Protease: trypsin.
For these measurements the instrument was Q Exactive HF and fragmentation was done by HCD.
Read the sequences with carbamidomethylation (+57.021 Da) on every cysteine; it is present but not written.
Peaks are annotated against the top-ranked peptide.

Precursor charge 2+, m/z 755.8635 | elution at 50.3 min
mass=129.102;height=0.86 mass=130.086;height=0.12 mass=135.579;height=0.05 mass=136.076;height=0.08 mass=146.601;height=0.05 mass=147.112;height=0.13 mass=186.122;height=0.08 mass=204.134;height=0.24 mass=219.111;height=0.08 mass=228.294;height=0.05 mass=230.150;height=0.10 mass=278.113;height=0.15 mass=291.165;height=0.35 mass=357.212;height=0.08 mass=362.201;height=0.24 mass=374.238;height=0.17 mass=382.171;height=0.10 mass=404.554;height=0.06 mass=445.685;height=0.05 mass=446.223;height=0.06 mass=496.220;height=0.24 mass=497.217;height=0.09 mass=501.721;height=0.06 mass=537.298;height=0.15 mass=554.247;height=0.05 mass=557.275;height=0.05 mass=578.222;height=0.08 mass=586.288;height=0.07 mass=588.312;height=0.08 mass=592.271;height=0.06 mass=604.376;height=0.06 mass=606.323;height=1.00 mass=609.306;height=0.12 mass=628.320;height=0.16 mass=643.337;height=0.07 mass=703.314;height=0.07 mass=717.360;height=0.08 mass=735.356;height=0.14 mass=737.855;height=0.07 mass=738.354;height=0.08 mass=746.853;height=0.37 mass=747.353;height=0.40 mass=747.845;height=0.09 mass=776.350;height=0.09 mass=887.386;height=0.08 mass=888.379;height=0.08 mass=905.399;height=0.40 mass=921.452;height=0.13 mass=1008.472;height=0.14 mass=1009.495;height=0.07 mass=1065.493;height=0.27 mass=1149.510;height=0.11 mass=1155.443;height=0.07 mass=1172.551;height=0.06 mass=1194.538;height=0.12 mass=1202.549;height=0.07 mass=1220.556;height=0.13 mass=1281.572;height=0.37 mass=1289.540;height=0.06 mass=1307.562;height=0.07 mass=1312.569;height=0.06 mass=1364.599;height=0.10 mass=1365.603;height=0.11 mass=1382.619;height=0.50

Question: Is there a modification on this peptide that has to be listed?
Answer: No, there is none to report.

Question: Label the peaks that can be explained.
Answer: 147.11: y1 +K | 204.13: y2 +G | 291.17: y3 +S | 362.20: y4 +A | 606.32: y6 +PF | 735.36: y7 +E | 921.45: y8 +W | 1008.47: y9 +S | 1065.49: y10 +G | 1194.54: y11 +E | 1281.57: y12 +S | 1382.62: y13 +T | 230.15: b2 +KT | 446.22: b4 +SE | 776.35: b7 +GSW | 905.40: b8 +E | 501.72: b9^2 +P | 1149.51: b10 +F | 1220.56: b11 +A | 1364.60: b13 +SG | 129.10: y1-H2O | 130.09: y1-NH3 | 186.12: y2-H2O | 588.31: y6-H2O | 717.36: y7-H2O | 496.22: y9-NH3^2 | 1365.60: y13-NH3 | 887.39: b8-H2O | 888.38: b8-NH3 | 1202.55: b11-H2O | 746.85: p-H2O^2 | 747.35: p-NH3^2 | 219.11: internal FA

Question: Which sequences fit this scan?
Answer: KTSEGSWEPFASGK (confident)